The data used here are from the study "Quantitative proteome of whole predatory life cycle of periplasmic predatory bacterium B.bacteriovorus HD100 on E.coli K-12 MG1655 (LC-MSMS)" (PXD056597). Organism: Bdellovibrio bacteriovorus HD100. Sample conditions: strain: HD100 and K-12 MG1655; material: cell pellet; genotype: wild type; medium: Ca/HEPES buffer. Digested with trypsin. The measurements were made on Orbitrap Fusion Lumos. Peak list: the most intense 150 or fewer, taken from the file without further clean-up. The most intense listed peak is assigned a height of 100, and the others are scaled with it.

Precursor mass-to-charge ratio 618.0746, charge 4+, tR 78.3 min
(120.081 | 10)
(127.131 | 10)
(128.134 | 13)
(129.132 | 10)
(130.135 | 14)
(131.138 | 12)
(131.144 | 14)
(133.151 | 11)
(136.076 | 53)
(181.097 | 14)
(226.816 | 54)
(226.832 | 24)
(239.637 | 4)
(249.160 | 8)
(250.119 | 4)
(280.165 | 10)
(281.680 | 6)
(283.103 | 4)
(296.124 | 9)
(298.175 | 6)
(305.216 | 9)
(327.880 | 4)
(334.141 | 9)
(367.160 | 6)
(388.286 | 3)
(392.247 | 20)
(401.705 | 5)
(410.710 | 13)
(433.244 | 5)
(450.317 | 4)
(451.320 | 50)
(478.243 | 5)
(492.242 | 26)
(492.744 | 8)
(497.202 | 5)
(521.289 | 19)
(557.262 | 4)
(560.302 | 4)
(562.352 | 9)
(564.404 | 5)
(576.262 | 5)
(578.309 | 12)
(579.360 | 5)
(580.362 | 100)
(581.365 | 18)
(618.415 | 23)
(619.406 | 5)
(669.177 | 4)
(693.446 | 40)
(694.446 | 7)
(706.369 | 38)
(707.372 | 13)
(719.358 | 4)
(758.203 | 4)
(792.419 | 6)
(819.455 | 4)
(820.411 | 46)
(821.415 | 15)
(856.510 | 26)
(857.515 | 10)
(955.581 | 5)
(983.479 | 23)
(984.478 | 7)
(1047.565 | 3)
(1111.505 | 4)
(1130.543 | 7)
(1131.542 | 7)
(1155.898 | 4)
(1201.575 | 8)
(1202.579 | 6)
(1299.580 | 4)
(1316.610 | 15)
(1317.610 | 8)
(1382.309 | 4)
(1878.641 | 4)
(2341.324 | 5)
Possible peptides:
  [+304.2071]-SEGQNYFADPTVYIEK[+304.2071]: confident
Molecular formula: C100[13C]14H171N21[15N]4O35 | Calculated monoisotopic mass: 2468.2721 Da | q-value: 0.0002 | Protein match: Pyruvate carboxylase (Bd3861, Q6MGR3) | Residues: 188-203 | Protein's organism: Bdellovibrio bacteriovorus
Peak labels:
451.320,y1 +K[+304.2071]
580.362,y2 +E
693.446,y3 +I
856.510,y4 +Y
955.581,y5 +V
392.247,b1 +[+304.2071]-S
521.289,b2 +E
578.309,b3 +G
706.369,b4 +Q
820.411,b5 +N
983.479,b6 +Y
1130.543,b7 +F
1201.575,b8 +A
1316.610,b9 +D
562.352,y2-H2O
281.680,y2-H2O++
560.302,b3-H2O
1299.580,b9-NH3
792.419,a5
280.165,int. PTV-H2O
298.175,int. PTV
334.141,int. FAD
497.202,int. YFAD
120.081,F immonium
136.076,Y immonium
305.216,intact tag
127.131,tag reporter
128.134,tag reporter
129.132,tag reporter
130.135,tag reporter
131.138,tag reporter
131.144,tag reporter
133.151,tag reporter
581.365,y2 isotope
694.446,y3 isotope
707.372,b4 isotope
821.415,b5 isotope
857.515,y4 isotope
984.478,b6 isotope
1131.542,b7 isotope
1202.579,b8 isotope
1317.610,b9 isotope